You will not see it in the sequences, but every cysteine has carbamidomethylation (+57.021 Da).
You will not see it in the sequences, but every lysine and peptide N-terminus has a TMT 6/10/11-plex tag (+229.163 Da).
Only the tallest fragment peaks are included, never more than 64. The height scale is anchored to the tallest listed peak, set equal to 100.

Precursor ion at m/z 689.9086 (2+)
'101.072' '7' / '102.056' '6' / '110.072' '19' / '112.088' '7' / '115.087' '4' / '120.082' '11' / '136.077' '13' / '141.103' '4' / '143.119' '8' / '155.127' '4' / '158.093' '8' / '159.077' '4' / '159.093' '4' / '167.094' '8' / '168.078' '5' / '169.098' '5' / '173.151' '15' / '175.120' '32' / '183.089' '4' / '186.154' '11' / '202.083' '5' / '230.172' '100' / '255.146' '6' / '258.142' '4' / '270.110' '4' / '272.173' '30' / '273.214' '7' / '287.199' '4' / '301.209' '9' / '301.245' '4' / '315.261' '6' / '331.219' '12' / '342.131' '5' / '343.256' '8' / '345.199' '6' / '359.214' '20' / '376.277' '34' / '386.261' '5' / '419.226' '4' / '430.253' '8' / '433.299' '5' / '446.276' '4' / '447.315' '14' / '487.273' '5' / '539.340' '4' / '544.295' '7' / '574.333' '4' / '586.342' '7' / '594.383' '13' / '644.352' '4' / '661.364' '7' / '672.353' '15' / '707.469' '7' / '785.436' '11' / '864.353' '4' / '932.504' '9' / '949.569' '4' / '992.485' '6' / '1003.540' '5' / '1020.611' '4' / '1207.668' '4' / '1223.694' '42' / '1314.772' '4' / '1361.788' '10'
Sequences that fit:
- EANQLFAK (99%)
Modifications: only the fixed ones; Mass error: +0.3 ppm; Explained intensity: 44%; Bond coverage: 7 of 7; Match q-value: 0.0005; Protein's organism: Cupriavidus necator; Precursor neutral mass: 1377.803 Da; Order not shown by the fragments: none
Ions assigned:
imm(Q)	101.072
imm(E)	102.056
imm(F)	120.082
tag ion	230.172
a1	331.219
b1	359.214
y1	376.277
b2	430.253
y2	447.315
b3	544.295
y3	594.383
b4	672.353
y4	707.469
b5	785.436
b6	932.504
y6	949.569
b7	1003.540
y7	1020.611

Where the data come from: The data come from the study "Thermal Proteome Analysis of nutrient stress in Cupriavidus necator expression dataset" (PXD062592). The sample under study is from Cupriavidus necator H16. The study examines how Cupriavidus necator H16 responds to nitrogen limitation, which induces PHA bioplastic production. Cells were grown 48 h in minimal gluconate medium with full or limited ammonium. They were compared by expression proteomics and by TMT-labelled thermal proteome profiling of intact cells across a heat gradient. Recorded for this sample: strain: H16; material: cells. Digestion enzyme: trypsin. The instrument used was Q Exactive. The software merged each recognised isotope cluster into one peak at charge 1.